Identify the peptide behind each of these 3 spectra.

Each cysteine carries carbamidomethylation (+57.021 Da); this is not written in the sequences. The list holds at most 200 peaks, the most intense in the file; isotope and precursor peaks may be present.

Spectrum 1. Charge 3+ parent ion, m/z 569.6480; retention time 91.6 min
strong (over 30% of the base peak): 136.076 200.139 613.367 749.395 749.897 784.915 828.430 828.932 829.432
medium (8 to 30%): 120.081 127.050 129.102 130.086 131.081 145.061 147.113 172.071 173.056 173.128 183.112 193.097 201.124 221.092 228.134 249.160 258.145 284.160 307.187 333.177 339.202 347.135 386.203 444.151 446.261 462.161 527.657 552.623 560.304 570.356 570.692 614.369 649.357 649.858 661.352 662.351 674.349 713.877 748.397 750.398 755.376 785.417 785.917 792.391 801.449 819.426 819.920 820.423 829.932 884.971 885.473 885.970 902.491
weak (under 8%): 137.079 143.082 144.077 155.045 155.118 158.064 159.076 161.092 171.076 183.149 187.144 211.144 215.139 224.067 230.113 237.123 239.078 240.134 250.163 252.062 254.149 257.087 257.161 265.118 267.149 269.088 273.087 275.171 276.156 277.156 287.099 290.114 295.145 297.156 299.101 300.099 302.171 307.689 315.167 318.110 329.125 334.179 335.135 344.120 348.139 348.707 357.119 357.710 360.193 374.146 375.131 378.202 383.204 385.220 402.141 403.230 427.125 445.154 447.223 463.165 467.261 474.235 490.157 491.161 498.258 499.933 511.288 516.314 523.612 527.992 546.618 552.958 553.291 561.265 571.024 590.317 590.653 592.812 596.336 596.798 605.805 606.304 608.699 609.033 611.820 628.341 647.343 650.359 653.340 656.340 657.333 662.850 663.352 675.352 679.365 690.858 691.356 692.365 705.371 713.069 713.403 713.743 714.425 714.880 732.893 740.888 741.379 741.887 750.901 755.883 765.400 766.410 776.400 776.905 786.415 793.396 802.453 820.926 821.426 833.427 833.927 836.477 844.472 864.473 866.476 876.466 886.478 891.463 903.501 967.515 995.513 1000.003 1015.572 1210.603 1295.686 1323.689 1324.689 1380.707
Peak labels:
y(1)-H2O	129.102
y(1)-NH3	130.086
Imm-Y	136.076
Imm-Y 13C	137.079
y(1)	147.113
a(2)	200.139
b(2)	228.134
y(2)-H2O	257.161
y(2)-NH3	258.145
y(2)	275.171
SLT-H2O internal	284.160
b(3)-H2O	297.156
SLT internal	302.171
y(5)^2	307.187
y(5)^2 13C	307.689
b(3)	315.167
PLQ internal	339.202
y(6)-H2O^2	348.707
y(6)^2	357.710
LTY-H2O internal	360.193
LTY internal	378.202
y(3)-H2O	385.220
y(3)-NH3	386.203
y(3)	403.230
PLQQ internal	467.261
b(5)-H2O	511.288
y(4)	516.314
y(5)-NH3	596.336
y(5)	613.367
y(5) 13C	614.369
b(6)-H2O	674.349
b(6)-H2O 13C	675.352
b(6)	692.365
y(7)	801.449
y(7) 13C	802.453
y(8)	902.491
y(8) 13C	903.501
y(9)	1015.572
Best candidate: NLSLTYLTSTPLQQK (prob. 0.99)
Molecular formula: C76H127N19O25 | Bond coverage: 11 of 14

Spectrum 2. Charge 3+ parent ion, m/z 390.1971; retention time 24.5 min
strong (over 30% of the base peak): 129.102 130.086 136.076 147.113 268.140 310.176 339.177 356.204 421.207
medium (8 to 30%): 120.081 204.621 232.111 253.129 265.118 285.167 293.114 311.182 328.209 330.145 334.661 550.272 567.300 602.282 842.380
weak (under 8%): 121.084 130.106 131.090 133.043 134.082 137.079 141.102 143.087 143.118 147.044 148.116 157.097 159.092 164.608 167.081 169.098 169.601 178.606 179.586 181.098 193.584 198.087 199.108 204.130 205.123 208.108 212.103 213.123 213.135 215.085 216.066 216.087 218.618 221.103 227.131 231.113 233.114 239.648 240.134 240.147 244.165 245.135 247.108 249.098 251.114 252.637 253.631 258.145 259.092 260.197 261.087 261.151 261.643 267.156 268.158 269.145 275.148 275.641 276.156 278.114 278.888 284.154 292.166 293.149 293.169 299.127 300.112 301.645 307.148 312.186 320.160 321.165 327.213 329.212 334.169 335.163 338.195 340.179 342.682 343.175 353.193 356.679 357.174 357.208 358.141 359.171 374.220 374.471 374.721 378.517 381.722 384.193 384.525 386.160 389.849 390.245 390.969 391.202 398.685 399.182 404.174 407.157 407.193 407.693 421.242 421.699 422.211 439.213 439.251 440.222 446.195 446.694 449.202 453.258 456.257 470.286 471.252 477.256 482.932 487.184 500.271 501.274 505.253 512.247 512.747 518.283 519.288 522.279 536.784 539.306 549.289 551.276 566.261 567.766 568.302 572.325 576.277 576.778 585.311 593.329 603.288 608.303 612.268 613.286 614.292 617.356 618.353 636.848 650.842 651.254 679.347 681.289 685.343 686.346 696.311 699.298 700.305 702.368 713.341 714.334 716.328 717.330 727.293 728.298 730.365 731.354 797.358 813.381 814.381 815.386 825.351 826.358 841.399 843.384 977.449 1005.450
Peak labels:
y(1)-H2O	129.102
y(1)-NH3	130.086
y(1)-H2O 13C	130.106
y(1)-NH3 13C	131.090
b(2)-H2O^2	134.082
Imm-Y	136.076
Imm-Y 13C	137.079
AP-CO internal	141.102
b(2)^2	143.087
y(1)	147.113
y(1) 13C	148.116
AP internal	169.098
b(3)^2	178.606
PN internal	212.103
b(4)-NH3^2	218.618
b(4)^2	227.131
YE-CO internal	265.118
b(2)-H2O	267.156
b(2)-NH3	268.140
b(2)-NH3 13C	269.145
b(5)-H2O^2	275.148
b(5)-NH3^2	275.641
NY internal	278.114
b(5)^2	284.154
b(2)	285.167
y(2)-H2O	292.166
YE internal	293.114
y(2)-NH3	293.149
y(2)-H2O 13C	293.169
y(4)^2	301.645
y(2)	310.176
y(2) 13C	311.182
y(2) 13C2	312.186
a(3)	328.209
a(3) 13C	329.212
b(3)-H2O	338.195
b(3)-NH3	339.177
b(3)-NH3 13C	340.179
b(3)	356.204
b(6)-H2O^2	356.679
b(6)-NH3^2	357.174
b(3) 13C	357.208
precursor-H2O^3	384.193
precursor-H2O^3 13C	384.525
NYE internal	407.157
y(6)^2	407.193
y(6)^2 13C	407.693
y(3)-H2O	421.207
y(3)-H2O 13C	422.211
b(4)	453.258
y(8)-NH3^2	512.247
y(8)-NH3^2 13C	512.747
a(5)	539.306
b(5)-H2O	549.289
b(5)-NH3	550.272
b(5)-NH3 13C	551.276
b(5)	567.300
b(5) 13C	568.302
y(4)	602.282
y(4) 13C	603.288
y(5)-NH3	699.298
y(5)-NH3 13C	700.305
a(6)	702.368
b(6)-NH3	713.341
y(5)	716.328
y(5) 13C	717.330
b(6)	730.365
y(6)	813.381
b(7)-H2O	841.399
b(7)-NH3	842.380
b(7)-NH3 13C	843.384
b(8)-NH3	1005.450
Best candidate: QRAPNYEYK (prob. 0.99)
Molecular formula: C52H77N15O16 | Bond coverage: 7 of 8

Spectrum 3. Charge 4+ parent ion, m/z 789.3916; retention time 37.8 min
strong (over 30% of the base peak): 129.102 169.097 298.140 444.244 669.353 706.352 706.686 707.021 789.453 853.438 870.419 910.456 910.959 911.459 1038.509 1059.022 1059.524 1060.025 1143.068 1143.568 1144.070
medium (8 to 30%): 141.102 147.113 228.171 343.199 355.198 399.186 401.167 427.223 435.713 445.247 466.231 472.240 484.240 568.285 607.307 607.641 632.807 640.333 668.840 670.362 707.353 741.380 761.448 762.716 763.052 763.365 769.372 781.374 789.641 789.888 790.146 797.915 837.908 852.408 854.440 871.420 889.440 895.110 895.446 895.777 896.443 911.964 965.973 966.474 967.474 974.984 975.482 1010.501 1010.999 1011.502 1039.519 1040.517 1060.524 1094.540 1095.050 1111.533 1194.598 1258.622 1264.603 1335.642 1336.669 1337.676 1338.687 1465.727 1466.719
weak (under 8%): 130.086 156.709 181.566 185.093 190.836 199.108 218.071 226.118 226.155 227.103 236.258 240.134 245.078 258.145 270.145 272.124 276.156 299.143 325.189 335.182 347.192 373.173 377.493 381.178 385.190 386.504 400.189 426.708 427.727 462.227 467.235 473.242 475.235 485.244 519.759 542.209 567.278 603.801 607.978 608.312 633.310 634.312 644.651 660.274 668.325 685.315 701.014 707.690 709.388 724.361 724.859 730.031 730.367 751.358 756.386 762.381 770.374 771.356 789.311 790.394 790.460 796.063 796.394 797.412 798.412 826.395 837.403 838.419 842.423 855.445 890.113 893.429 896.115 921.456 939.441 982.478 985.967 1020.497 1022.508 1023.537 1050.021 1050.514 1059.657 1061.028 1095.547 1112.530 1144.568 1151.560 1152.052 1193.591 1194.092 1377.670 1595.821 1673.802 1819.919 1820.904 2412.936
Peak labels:
y(1)-H2O	129.102
y(1)-NH3	130.086
PA-CO internal	141.102
y(1)	147.113
PA internal	169.097
PS internal	185.093
TP internal	199.108
PQ internal	226.118
PK internal	226.155
EP internal	227.103
b(2)	228.171
APA internal	240.134
DE internal	245.078
y(2)-H2O	258.145
TPA internal	270.145
y(2)	276.156
EPA internal	298.140
EPA internal 13C	299.143
b(3)-H2O	325.189
y(6)^2	335.182
b(3)	343.199
y(3)	347.192
PEK internal	355.198
KDE internal	373.173
b(7)^2	385.190
PAET internal	399.186
PAET internal 13C	400.189
b(8)-H2O^2	426.708
y(8)^2	427.223
y(8)^2 13C	427.727
b(8)^2	435.713
y(4)	444.244
y(4) 13C	445.247
PAPAE internal	466.231
PAPAE internal 13C	467.235
b(4)	472.240
b(4) 13C	473.242
b(9)-H2O^2	475.235
b(9)^2	484.240
b(10)^2	519.759
PAETPA internal	567.278
b(11)^2	568.285
b(12)^2	603.801
y(16)^3	607.307
y(16)^3 13C	607.641
y(16)^3 13C2	607.978
y(16)^3 13C3	608.312
b(6)	640.333
b(13)^2	668.325
y(12)^2	668.840
y(6)	669.353
y(6) 13C	670.362
y(19)^3	706.352
y(19)^3 13C	706.686
y(19)^3 13C2	707.021
y(19)^3 13C3	707.353
PEKEPK internal	709.388
y(13)-H2O^2	724.361
y(13)-H2O^2 13C	724.859
y(20)^3	730.031
y(20)^3 13C	730.367
a(7)	741.380
b(7)-H2O	751.358
y(7)	756.386
y(21)^3	762.381
b(7)	769.372
b(7) 13C	770.374
b(15)^2	781.374
y(22)^3	796.063
y(22)^3 13C	796.394
y(14)^2	797.412
y(14)^2 13C	797.915
y(14)^2 13C2	798.412
a(8)	842.423
b(8)-H2O	852.408
y(8)	853.438
y(8) 13C	854.440
y(8) 13C2	855.445
b(8)	870.419
b(8) 13C	871.420
y(25)^3	895.110
y(25)^3 13C	895.446
y(25)^3 13C2	895.777
y(25)^3 13C3	896.115
y(16)^2	910.456
y(16)^2 13C	910.959
y(16)^2 13C2	911.459
y(16)^2 13C3	911.964
y(17)-H2O^2	965.973
y(17)-H2O^2 13C	966.474
b(9)	967.474
y(17)^2	974.984
y(17)^2 13C	975.482
y(9)	982.478
y(18)^2	1010.501
y(18)^2 13C	1010.999
y(18)^2 13C2	1011.502
b(10)-H2O	1020.497
b(19)^2	1022.508
b(10)	1038.509
b(10) 13C	1039.519
b(10) 13C2	1040.517
y(19)-H2O^2	1050.021
y(19)-H2O^2 13C	1050.514
y(19)^2	1059.022
y(19)^2 13C	1059.524
y(19)^2 13C2	1060.025
y(19)^2 13C3	1060.524
y(20)^2	1094.540
y(20)^2 13C	1095.050
y(20)^2 13C2	1095.547
y(10)	1111.533
y(10) 13C	1112.530
y(21)^2	1143.068
y(21)^2 13C	1143.568
y(21)^2 13C2	1144.070
y(21)^2 13C3	1144.568
b(21)^2	1151.560
b(21)^2 13C	1152.052
y(22)^2	1193.591
y(22)^2 13C	1194.092
y(22)^2 13C2	1194.598
b(13)	1335.642
y(12)	1336.669
y(12) 13C	1337.676
y(12) 13C2	1338.687
y(13)	1465.727
y(13) 13C	1466.719
y(16)	1819.919
Best candidate: VKDEPAETPAPAEPEKEPKEEPSPQPAEK (prob. 0.99)
Molecular formula: C137H216N34O51 | Bond coverage: 23 of 28

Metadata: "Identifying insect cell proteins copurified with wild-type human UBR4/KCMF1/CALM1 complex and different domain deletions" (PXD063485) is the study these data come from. Derived from Trichoplusia ni. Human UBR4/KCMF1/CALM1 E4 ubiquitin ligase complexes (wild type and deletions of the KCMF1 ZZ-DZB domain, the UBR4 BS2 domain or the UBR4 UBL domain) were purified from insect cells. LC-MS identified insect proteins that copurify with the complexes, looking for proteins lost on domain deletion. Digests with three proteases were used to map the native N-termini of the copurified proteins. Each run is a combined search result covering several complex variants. Proteolysis: trypsin. Instrument = Orbitrap Exploris 480; fragmentation = HCD.